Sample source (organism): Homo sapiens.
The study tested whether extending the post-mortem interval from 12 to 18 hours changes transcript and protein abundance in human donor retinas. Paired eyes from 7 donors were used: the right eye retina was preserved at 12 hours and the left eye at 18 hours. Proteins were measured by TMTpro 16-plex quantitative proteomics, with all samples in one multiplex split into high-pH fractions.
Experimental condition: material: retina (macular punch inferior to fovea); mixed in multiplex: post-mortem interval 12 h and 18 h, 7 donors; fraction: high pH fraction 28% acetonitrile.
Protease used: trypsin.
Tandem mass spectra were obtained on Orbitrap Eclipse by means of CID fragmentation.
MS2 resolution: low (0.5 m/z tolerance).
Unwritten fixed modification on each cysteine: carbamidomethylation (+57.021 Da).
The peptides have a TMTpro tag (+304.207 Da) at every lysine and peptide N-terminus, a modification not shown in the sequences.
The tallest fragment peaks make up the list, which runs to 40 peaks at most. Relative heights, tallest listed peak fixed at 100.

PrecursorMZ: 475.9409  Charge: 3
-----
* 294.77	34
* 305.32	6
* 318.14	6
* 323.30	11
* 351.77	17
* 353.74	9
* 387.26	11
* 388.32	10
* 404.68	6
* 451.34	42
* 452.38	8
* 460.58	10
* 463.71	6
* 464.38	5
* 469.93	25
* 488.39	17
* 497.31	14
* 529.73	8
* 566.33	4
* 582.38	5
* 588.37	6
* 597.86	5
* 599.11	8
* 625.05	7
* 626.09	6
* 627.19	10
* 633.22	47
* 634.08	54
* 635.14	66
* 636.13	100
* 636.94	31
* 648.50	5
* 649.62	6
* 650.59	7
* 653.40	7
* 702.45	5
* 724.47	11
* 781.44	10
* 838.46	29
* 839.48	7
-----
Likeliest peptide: NFSAGGHK, 0.99
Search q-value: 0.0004 | From protein: Non-selective voltage-gated ion channel VDAC3 (VDAC3, Q9Y277) | Protein's organism: Homo sapiens | Measured neutral mass: 1424.801 Da | Order not shown by the fragments: N1-F2
Peak labels:
- y2^2, 294.77
- y3^2, 323.30
- y4^2, 351.77
- b4-H2O^2, 353.74
- y5^2, 387.26
- y1, 451.34
- y1 isotope, 452.38
- prec-H2O^3, 469.93
- b7^2, 488.39
- b2, 566.33
- y2, 588.37
- b3, 653.40
- y4, 702.45
- b4, 724.47
- b5, 781.44
- b6, 838.46
- b6 isotope, 839.48